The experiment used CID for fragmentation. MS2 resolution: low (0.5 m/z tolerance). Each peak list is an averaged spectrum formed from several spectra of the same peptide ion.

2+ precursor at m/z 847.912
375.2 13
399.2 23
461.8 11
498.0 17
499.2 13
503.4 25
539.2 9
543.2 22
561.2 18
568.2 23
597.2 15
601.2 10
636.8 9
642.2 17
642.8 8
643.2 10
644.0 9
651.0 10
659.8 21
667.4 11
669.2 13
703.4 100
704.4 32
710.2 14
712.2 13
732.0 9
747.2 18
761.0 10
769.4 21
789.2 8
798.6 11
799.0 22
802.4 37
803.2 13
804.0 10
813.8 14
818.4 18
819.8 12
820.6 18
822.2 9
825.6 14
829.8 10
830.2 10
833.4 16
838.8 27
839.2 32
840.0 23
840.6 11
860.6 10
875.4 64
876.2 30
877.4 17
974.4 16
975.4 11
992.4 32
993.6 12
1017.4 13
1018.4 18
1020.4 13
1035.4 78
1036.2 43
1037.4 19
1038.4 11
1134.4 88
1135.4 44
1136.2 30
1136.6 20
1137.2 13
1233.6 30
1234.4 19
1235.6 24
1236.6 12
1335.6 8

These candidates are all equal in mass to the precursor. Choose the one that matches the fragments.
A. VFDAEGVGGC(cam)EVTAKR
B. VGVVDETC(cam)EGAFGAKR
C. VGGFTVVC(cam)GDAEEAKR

Option C. The number of matched b and y ions is 6 for A, 5 for B and 17 for C.

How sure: very strong, 99%
Peak assignments:
ion	m/z
y4	503.4
b6-H2O	543.2
b6	561.2
y6	703.4
y6 iso1	704.4
b15^2 or y14-H2O^2	761.0
y15^2	798.6
b8-H2O	802.4
y7	818.4
precursor-H2O^2	839.2
y8	875.4
b10-H2O	974.4
b10-H2O iso1	975.4
b10	992.4
b10 iso1	993.6
y9-H2O	1017.4
y9-NH3	1018.4
y9	1035.4
y10	1134.4
y10 iso1	1135.4
y11	1233.6
y11 iso1	1234.4